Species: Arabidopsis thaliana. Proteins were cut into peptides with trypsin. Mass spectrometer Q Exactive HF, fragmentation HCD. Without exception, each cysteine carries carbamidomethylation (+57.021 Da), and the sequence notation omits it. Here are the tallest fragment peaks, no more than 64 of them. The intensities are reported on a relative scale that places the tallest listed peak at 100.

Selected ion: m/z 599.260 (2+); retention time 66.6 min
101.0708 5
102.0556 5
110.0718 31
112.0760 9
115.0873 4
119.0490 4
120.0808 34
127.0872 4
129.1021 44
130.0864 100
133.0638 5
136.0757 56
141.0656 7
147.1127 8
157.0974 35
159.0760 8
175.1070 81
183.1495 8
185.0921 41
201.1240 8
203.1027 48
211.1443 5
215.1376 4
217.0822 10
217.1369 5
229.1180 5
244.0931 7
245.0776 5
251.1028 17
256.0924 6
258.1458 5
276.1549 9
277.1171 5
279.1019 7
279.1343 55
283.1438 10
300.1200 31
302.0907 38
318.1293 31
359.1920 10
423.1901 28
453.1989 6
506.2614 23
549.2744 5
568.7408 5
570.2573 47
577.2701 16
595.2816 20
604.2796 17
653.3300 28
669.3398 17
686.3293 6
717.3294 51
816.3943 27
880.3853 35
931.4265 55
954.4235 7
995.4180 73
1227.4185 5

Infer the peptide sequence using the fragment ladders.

A neutral mass of 1196.505 Da follows from the precursor at m/z 599.260 with charge 2+.

y ions, from the C-terminus, starting at water plus a proton (19.018):
y1 147.1127: +128.0949 = K
y2 276.1549: +129.0422 = E
y3 423.1901: +147.0352 = M(+15.99)
y4 570.2573: +147.0672 = F
y5 717.3294: +147.0721 = F
y6 880.3853: +163.0559 = Y
y7 995.4180: +115.0327 = D
From the final y ion to the whole peptide (MH+): 202.09 = a gap that may be A + M, or T + T (this step gives no order)

Take a proton (1.007) as the start and read the b series from the N-terminus:
b2 203.1027: +202.0954 = a gap that may be A + M, or T + T (this step gives no order)
b3 318.1293: +115.0266 = D

Result: [gap 202.0954]DYFFM(+15.99)EK, incomplete where a mass is shown.

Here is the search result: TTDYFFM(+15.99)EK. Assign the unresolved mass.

202.0954: TT, 202.095 by calculation
Its calculated mass is 1196.506 Da, and the precursor gives 1196.505.

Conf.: high, 99%
Assignments:
m/z 102.0556: immonium E
m/z 120.0808: immonium F
m/z 129.1021: y1-H2O
m/z 130.0864: y1-NH3
m/z 136.0757: immonium Y
m/z 147.1127: y1
m/z 175.1070: a2
m/z 185.0921: b2-H2O
m/z 203.1027: b2
m/z 217.0822: TD internal
m/z 258.1458: y2-H2O
m/z 276.1549: y2
m/z 277.1171: y4-NH3++
m/z 300.1200: b3-H2O
m/z 318.1293: b3
m/z 359.1920: y3-CH4SO
m/z 423.1901: y3
m/z 506.2614: y4-CH4SO
m/z 570.2573: y4
m/z 653.3300: y5-CH4SO
m/z 717.3294: y5
m/z 816.3943: y6-CH4SO
m/z 880.3853: y6
m/z 995.4180: y7